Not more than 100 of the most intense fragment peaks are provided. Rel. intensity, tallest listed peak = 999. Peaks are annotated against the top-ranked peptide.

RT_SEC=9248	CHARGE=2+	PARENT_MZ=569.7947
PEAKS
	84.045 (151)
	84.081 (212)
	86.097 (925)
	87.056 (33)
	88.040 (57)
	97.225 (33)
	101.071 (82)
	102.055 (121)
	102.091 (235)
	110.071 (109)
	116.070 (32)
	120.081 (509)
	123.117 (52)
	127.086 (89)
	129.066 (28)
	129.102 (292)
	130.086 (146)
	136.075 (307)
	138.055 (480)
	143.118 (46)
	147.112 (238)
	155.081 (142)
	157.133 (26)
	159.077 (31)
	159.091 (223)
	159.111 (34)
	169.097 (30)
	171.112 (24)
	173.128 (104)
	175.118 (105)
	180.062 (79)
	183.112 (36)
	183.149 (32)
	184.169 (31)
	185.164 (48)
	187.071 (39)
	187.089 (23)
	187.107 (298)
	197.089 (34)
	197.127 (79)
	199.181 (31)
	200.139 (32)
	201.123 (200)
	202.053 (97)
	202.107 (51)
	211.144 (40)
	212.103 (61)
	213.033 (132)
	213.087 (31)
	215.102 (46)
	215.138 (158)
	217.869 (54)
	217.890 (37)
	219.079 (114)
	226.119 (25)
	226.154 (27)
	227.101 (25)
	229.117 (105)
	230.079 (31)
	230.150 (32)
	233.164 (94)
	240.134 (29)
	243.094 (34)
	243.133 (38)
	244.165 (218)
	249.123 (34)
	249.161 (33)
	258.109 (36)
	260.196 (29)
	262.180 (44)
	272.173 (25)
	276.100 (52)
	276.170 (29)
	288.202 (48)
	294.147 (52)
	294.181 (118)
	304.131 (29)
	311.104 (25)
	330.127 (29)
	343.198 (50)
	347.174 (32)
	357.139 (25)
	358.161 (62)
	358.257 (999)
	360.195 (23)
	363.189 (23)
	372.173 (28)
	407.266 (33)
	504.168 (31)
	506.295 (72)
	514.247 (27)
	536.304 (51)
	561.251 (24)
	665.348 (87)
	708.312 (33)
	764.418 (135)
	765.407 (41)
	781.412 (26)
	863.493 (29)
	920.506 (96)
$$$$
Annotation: 147.112 (y1 +K); 294.181 (y2 +F); 407.266 (y3 +L); 536.304 (y4 +E); 665.348 (y5 +E); 764.418 (y6 +V); 863.493 (y7 +V); 920.506 (y8 +G); 219.079 (b2 +AM(+15.99)); 276.100 (b3 +G); 129.102 (y1-H2O); 130.086 (y1-NH3); 276.170 (y2-H2O); 155.081 (b2-CH4SO); 212.103 (b3-CH4SO); 781.412 (b8-CH4SO); 304.131 (int(M(+15.99)GV)); 358.161 (int(VEE)); 372.173 (int(EEL)); 84.045 (immonium E-H2O); 84.081 (immonium K-NH3); 86.097 (immonium L/I); 102.055 (immonium E); 120.081 (immonium F)
Peptide: AM(+15.99)GVVEELFK - high, 99%
Mods: oxidation on M2
Precursor mass error: +0.7 ppm
Matched intensity: 37%
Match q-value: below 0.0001
From protein: Laminin subunit beta-2 isoform X1 (lamb2, A0A8M2B8V2)
Location: 1462-1471
Neutral mass: 1137.575 Da
Order taken from the database: A1-M2

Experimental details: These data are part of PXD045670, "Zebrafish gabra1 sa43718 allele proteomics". The biological source of the sample is Danio rerio. The sample: material: whole brain homogenate. Digestion enzyme: trypsin. The mass spectrometer was Q Exactive.